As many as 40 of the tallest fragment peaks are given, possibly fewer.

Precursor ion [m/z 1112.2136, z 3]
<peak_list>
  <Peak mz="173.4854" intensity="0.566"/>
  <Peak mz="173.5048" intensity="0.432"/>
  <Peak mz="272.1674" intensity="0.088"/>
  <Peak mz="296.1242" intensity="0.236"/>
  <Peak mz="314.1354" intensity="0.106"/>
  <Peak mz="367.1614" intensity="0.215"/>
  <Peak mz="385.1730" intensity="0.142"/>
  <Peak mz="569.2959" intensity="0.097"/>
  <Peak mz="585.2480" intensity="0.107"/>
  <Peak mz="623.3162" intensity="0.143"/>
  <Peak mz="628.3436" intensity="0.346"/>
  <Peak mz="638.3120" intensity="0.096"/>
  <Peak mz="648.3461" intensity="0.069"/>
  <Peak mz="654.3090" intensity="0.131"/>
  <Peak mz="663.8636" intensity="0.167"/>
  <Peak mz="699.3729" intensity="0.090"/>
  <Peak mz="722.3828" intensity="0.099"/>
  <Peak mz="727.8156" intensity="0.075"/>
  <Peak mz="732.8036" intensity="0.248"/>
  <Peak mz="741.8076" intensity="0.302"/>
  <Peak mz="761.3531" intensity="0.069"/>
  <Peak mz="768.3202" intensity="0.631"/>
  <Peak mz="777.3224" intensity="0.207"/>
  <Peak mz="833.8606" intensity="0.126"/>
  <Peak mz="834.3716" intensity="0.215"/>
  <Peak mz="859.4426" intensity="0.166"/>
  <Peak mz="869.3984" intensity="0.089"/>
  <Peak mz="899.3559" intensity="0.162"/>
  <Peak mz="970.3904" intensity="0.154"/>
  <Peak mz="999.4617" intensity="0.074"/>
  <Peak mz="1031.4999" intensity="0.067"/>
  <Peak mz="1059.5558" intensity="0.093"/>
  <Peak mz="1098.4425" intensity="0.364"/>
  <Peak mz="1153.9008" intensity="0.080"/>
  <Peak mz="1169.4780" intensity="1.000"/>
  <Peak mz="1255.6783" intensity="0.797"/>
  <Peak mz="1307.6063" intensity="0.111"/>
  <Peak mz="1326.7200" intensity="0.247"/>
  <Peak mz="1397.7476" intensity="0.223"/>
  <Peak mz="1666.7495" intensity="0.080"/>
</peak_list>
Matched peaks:
ion	m/z
y2	272.1674
internal-PDT-H2O	296.1242
internal-PDT	314.1354
internal-APDT	385.1730
internal-PDTAIA	569.2959
b11²⁺	585.2480
y5	623.3162
y11²⁺	628.3436
y12²⁺	663.8636
y13²⁺	699.3729
y6	722.3828
b14-H2O²⁺	732.8036
b14²⁺	741.8076
b15-H2O²⁺	768.3202
b15²⁺	777.3224
b16²⁺	833.8606
y7	859.4426
b17²⁺	869.3984
b8	899.3559
b9	970.3904
y9	1059.5558
b10	1098.4425
b11	1169.4780
y11	1255.6783
y12	1326.7200
y13	1397.7476
b16	1666.7495
Suggested sequence: (pyro)-QAGAYHC(cam)QAQAPDTAIASLAAPVSLHVSYTPR 0.99
Mods: cyclisation to pyroglutamate on the N-terminus and carbamidomethylation on C7
Chemical formula: C146H224N42O46S
Theoretical neutral mass: 3333.6201 Da
Error: -0.3 ppm
Matched intensity: 75%
Bond coverage: 16 of 31
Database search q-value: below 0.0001

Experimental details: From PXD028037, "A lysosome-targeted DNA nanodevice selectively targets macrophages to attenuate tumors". The analysed material came from Mus musculus. The sample was digested using trypsin. Mass spectrometer Orbitrap Fusion Lumos, fragmentation HCD.